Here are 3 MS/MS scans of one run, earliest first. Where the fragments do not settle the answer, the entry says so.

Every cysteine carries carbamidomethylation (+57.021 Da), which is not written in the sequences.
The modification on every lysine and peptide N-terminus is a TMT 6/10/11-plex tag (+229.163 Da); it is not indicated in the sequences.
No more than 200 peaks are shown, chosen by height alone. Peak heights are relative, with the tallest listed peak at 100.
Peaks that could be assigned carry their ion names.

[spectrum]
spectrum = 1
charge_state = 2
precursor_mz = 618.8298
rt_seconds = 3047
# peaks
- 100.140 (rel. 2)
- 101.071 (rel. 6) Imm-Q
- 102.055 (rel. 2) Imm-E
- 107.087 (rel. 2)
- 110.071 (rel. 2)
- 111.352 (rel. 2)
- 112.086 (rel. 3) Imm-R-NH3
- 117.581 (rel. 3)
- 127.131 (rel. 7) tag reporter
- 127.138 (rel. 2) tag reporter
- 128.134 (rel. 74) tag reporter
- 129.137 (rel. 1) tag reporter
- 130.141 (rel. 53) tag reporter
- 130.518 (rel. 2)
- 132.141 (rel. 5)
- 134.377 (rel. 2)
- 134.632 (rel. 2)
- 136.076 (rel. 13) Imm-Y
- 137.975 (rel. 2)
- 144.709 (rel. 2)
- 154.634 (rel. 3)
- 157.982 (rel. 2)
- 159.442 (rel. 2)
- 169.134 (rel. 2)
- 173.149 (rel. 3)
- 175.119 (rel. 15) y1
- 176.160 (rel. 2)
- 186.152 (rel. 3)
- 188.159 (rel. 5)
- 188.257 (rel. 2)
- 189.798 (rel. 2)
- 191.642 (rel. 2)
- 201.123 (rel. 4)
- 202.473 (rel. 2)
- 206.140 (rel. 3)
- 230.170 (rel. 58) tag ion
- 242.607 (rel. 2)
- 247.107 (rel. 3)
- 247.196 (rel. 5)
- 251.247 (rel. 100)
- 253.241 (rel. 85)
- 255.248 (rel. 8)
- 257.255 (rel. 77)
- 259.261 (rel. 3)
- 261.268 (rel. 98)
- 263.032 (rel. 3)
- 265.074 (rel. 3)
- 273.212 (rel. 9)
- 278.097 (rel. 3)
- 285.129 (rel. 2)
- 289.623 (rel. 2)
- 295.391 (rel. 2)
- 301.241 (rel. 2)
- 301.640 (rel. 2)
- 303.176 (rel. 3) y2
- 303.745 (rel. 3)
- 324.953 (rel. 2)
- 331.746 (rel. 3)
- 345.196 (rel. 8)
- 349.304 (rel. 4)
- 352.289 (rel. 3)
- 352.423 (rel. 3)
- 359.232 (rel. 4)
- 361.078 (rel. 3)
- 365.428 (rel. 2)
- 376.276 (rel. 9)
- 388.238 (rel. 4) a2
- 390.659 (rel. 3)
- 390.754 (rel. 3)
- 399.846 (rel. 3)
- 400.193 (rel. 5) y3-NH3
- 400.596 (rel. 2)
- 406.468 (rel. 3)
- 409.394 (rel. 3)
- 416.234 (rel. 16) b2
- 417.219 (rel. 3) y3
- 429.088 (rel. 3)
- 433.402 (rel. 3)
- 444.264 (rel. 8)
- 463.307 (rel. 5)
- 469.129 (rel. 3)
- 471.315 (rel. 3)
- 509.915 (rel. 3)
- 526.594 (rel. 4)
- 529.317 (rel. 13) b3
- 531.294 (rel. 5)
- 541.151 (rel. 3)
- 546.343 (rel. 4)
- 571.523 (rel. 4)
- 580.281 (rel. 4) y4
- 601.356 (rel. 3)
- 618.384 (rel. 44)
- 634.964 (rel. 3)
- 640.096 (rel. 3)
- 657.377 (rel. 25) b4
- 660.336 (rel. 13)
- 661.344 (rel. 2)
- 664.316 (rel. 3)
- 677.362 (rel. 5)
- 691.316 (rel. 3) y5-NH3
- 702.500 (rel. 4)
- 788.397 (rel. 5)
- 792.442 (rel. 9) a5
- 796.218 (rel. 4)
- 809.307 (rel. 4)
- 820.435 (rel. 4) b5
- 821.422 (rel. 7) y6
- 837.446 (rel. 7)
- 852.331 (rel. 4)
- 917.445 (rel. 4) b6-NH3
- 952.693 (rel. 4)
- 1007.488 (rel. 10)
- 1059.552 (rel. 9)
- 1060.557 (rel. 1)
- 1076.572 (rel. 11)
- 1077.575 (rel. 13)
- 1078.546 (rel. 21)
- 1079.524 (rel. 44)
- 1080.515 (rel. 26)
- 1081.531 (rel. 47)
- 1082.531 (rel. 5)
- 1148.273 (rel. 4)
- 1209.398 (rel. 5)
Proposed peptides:
#1 GEIQYNQR: fairly high, 90%
Theoretical neutral mass: 1235.6461 Da
Precursor mass error: -0.9 ppm
Bond coverage: 6 of 7
Organism: Mytilus galloprovincialis

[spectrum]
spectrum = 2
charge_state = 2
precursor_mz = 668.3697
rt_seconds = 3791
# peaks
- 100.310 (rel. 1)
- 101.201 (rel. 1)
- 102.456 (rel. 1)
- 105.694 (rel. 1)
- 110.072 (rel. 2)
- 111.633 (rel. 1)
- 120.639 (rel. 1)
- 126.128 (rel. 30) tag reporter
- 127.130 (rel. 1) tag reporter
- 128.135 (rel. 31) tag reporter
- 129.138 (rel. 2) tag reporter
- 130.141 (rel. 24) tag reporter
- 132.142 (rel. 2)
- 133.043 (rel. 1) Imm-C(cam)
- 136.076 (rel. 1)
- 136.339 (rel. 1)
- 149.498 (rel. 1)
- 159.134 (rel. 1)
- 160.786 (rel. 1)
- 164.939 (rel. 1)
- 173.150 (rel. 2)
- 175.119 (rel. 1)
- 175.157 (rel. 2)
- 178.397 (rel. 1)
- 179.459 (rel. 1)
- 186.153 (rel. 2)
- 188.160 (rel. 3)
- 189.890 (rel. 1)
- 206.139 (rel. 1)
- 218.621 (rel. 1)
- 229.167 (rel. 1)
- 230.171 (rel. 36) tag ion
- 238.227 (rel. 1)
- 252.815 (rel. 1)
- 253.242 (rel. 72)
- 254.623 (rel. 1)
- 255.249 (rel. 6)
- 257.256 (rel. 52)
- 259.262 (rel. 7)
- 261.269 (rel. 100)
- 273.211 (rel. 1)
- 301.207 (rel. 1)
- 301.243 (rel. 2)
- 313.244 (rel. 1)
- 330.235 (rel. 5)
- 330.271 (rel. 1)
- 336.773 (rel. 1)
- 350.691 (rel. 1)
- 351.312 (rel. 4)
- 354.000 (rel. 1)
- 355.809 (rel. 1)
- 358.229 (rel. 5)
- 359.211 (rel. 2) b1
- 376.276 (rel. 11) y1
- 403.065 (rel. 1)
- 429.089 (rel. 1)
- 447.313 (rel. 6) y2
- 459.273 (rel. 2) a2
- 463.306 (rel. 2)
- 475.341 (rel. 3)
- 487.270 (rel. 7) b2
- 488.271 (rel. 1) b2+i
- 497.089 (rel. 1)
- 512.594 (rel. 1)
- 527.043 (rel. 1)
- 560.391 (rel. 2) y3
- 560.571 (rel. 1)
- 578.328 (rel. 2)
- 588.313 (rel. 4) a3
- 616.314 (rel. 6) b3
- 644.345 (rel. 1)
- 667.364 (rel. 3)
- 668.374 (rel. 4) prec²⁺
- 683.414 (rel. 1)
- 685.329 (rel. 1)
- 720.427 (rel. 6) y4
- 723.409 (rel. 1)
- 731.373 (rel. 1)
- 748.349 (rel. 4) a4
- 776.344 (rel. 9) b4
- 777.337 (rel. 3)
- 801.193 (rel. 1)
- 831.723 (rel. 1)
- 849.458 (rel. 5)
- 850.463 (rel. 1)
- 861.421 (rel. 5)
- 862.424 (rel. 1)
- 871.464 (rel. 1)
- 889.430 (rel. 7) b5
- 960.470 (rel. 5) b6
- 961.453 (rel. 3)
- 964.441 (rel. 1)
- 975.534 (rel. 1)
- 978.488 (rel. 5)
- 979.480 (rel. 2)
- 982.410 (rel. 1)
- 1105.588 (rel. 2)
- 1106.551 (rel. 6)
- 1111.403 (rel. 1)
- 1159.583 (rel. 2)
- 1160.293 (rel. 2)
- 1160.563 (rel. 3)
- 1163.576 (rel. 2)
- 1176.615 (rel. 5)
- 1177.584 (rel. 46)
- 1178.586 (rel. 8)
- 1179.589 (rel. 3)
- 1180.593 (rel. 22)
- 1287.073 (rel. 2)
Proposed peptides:
#1 EQECLAK: fairly high, 90%
Theoretical neutral mass: 1334.7270 Da
Precursor mass error: -1.6 ppm
Bond coverage: 6 of 6
Organism: Mytilus galloprovincialis

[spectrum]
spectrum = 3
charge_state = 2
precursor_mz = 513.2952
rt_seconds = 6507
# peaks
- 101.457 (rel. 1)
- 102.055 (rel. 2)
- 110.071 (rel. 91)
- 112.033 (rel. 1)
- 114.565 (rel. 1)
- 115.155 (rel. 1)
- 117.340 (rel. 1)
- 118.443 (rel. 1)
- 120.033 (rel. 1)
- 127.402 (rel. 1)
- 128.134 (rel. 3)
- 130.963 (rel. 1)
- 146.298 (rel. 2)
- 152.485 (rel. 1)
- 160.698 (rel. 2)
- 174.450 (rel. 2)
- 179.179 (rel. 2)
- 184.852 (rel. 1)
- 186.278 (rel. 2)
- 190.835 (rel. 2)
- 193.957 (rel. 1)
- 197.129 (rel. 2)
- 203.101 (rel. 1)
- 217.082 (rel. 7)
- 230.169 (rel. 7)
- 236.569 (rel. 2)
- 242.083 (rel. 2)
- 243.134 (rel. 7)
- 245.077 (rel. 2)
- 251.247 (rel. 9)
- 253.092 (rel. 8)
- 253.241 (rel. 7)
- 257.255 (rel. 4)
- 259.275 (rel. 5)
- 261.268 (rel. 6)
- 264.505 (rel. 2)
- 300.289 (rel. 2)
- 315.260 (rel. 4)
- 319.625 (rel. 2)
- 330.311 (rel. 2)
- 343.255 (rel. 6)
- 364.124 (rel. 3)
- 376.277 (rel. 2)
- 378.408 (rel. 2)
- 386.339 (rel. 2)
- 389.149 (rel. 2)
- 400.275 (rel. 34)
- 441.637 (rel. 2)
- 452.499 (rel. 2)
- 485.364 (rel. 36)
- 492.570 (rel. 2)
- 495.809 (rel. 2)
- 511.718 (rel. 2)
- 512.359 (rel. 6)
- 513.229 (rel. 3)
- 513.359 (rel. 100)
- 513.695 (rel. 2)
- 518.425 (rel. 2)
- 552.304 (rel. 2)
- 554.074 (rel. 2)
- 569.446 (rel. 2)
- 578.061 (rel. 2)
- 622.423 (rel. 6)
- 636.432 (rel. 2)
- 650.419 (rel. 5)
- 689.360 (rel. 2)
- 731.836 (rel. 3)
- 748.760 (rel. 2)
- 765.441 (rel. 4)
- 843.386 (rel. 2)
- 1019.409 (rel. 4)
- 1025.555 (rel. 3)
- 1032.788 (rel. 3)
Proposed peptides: no confident match

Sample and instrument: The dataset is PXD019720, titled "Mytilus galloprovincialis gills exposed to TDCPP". Taxonomy: Mytilus galloprovincialis. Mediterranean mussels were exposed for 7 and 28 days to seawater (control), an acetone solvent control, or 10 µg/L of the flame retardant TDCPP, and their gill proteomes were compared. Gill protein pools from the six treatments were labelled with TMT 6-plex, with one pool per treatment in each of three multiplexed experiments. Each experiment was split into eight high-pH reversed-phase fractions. Sample conditions: run type: fraction series; material: gills; mixed conditions: control, solvent control (acetone) and TDCPP 10 µg/L at 7 and 28 days; extract: high pH reversed-phase peptide fraction; fraction: fraction 2. Digested with trypsin. Measurements were performed with LTQ Orbitrap Elite as the instrument.